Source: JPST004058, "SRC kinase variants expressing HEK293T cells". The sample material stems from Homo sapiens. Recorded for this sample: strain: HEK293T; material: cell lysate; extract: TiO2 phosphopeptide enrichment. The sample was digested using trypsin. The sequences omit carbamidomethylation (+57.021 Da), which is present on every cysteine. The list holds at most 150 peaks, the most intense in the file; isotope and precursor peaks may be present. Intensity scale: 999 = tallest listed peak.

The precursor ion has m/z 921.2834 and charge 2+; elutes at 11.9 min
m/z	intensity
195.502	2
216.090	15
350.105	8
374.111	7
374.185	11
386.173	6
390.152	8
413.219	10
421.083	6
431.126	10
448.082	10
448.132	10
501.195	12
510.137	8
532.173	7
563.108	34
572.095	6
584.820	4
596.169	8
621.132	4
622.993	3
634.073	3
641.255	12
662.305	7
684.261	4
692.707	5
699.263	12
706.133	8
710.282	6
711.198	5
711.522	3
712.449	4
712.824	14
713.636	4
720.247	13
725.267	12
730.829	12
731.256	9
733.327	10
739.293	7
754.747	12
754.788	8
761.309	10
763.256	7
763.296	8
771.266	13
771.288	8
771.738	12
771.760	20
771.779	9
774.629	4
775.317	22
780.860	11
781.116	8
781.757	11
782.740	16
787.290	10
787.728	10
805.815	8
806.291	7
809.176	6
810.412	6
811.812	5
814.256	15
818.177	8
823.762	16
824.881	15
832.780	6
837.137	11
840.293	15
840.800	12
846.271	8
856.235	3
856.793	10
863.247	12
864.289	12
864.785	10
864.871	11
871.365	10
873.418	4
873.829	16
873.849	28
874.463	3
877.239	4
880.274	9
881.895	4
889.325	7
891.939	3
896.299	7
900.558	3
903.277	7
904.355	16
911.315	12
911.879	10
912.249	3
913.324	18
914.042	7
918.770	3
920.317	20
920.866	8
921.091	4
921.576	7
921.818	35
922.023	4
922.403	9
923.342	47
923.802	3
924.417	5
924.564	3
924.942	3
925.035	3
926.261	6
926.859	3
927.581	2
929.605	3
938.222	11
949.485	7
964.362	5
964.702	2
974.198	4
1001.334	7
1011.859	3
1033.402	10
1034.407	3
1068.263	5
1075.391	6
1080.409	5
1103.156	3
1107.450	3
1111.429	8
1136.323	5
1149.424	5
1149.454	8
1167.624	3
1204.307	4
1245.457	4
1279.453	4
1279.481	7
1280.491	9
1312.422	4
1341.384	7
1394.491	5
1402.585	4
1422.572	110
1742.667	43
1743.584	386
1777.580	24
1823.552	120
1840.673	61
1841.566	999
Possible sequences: {"VNGDDHHEEDMDM[Oxidation]S[Phospho]D": 0.70, "VNGDDHHEEDM[Oxidation]DMS[Phospho]D": 0.20}
Positional isomers that this scan does not fully resolve.
Peaks accounted for under the best match: 350.105 y3-H3PO4; 386.173 b4; 448.082 y3; 501.195 b5; 563.108 y4; 596.169 y5-H3PO4; 711.198 y6-H3PO4; 771.266 b13++; 775.317 b7; 809.176 y6; 846.271 b14-NH3++; 863.247 y14-NH3++; 904.355 b8; 938.222 y7; 1033.402 b9; 1034.407 b9 iso1; 1204.307 y9; 1279.481 b11; 1280.491 b11 iso1; 1341.384 y10; 1394.491 b12; 1841.566 precursor